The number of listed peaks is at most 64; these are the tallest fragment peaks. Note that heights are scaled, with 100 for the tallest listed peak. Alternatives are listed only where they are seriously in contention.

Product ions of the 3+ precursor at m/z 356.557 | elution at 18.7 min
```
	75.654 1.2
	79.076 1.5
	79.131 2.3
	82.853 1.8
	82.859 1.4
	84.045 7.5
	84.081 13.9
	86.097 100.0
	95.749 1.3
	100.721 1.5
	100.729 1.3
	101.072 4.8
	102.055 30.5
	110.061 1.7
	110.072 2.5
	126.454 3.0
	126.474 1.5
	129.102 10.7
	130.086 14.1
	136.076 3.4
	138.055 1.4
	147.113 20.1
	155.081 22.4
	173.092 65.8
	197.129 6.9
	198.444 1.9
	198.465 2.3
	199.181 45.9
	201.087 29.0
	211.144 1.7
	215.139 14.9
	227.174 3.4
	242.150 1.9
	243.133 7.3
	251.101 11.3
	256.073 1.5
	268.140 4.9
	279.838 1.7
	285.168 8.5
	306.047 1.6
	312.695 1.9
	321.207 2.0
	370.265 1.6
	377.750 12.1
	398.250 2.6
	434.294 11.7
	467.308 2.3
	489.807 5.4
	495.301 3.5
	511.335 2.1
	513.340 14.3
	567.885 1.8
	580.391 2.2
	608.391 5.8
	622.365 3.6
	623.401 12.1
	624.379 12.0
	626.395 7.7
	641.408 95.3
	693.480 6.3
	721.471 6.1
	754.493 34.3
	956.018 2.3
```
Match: AELIQRPLK
Conf.: firm, 99%
Elemental formula: C48H86N14O13 | Theoretical neutral mass: 1066.6499 Da | Explained intensity: 79% | Source protein: Beta-mannosidase B (SMACR_01576, A0A8S8ZWR7) | Protein positions: 297-305 | Species: Sordaria macrospora | Order taken from the database: A1-E2, Q5-L8
Peak assignments: 147.113 is y1; 641.408 is y5; 321.207 is y5 2+; 754.493 is y6; 377.750 is y6 2+; 434.294 is y7 2+; 201.087 is b2; 129.102 is y1-H2O; 130.086 is y1-NH3; 624.379 is y5-NH3; 312.695 is y5-NH3 2+; 489.807 is y8-H2O 2+; 173.092 is a2; 199.181 is int(LI-CO); 211.144 is int(PL); 215.139 is int(EL-CO); 227.174 is int(LI); 242.150 is int(IQ); 243.133 is int(EL); 285.168 is int(QR); 398.250 is int(IQR); 495.301 is int(IQRP); 511.335 is int(LIQR); 84.045 is immonium E-H2O; 84.081 is immonium K-NH3; 86.097 is immonium L/I; 101.072 is immonium Q; 102.055 is immonium E

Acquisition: Organism of origin: Sordaria macrospora. Sample details: strain: R19027 (wild type); genotype: wild type; genome: PRJNA391581; material: mycelium; time: 7 days; medium: BMM liquid medium; method: trypsin digestion, pH 8. Cleaved with trypsin.